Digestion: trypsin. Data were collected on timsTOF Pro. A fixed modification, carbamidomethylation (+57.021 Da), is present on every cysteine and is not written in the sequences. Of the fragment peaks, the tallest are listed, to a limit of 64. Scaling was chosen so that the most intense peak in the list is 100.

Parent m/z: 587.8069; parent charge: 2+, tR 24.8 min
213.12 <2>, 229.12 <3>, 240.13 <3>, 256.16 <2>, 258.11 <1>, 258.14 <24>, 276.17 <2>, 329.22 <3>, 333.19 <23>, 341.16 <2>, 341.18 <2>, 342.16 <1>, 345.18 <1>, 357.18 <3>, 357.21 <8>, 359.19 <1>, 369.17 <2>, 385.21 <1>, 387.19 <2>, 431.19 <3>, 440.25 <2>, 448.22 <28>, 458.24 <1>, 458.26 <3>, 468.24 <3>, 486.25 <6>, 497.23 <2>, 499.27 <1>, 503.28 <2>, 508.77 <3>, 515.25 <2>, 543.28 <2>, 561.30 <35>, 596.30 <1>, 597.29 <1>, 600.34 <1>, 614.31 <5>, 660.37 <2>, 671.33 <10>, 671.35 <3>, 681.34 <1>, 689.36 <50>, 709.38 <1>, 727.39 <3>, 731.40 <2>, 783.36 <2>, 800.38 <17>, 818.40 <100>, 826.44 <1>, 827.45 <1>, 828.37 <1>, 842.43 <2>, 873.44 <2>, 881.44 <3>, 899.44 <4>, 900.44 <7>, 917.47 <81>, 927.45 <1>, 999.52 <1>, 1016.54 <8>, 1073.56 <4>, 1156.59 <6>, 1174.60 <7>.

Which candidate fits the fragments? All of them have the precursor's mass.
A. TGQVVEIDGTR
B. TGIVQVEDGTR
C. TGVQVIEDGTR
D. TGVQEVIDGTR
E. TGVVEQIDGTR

TGVVEQIDGTR, listed as E. Match counts for b and y ions: 11 for A, 9 for B, 11 for C, 15 for D and 18 for E.

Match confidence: 99%
Fragment annotation:
mz,ion
229.12,int(VE)
240.13,b3-H2O
256.16,int(GVV)
258.11,int(EQ)
258.14,b3
276.17,y2
329.22,a4
333.19,y3
345.18,y6^2+
357.18,int(VEQ)
357.21,b4
387.19,int(IDGT)
431.19,y4-NH3
448.22,y4
458.26,a5
468.24,b5-H2O
486.25,b5
508.77,y9^2+
561.30,y5
596.30,b6-H2O
597.29,b6-NH3
614.31,b6
671.35,y6-H2O
689.36,y6
709.38,b7-H2O
727.39,b7
800.38,y7-H2O
818.40,y7
842.43,b8
881.44,b9-H2O
899.44,b9
900.44,y8-NH3
917.47,y8
999.52,y9-NH3
1016.54,y9
1073.56,y10
1174.60,prec